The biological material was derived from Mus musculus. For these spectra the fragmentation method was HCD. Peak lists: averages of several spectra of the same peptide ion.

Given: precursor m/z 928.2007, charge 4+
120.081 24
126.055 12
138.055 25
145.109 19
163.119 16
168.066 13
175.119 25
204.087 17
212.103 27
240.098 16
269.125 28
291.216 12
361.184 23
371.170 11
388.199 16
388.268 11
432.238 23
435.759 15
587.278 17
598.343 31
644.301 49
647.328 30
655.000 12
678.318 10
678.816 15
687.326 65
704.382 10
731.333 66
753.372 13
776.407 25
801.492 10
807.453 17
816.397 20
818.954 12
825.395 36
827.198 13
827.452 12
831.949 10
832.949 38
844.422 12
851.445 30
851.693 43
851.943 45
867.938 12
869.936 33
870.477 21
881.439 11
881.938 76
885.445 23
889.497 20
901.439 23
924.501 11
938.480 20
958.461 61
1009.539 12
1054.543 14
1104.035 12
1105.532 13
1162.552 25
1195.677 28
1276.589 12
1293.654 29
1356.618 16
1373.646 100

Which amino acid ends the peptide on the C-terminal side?
Arginine, symbol R.

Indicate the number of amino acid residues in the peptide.
It contains 32 residues.

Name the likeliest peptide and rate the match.
[iTRAQ4plex]-WTPK[iTRAQ4plex]S[Phospho]PLDPDSGLLSC[Carbamidomethyl]TLPNGFGGLSGPEGER [very high]

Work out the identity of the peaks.
immonium F 120.081, intact tag 145.109, y1 175.119, internal PN 212.103, internal PNG 269.125, y3 361.184, b2 432.238, b5-98^2 435.759, y5 587.278, b8-98^2 598.343, y6 644.301, b8^2 647.328, y14-18^2 678.318, y14-17^2 678.816, y14^2 687.326, b10-98^2 704.382, y7 731.333, b10^2 753.372, b12-98^2 776.407, b4 801.492, b12-18^2 816.397, b12^2 825.395, b13-98^2 832.949, y8 844.422, b13^2 881.938, b14-98^2 889.497, y9 901.439, b14^2 938.480, y10 958.461, y11 1105.532, y12 1162.552, b8-98 1195.677, y13 1276.589, b8 1293.654, y14-17 1356.618, y14 1373.646

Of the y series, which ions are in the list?
y1, y3, y5, y6, y7, y8, y9, y10, y11, y12, y13 and y14.

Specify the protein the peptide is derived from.
Sentrin-specific protease 3 (Senp3, Q9EP97), residues 222 to 253.

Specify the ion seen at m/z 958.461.
The signal at m/z 958.461 is annotated y10: the last 10 residues (GGLSGPEGER), charge 1+.

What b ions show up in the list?
b2, b4, b8, b10, b12, b13 and b14.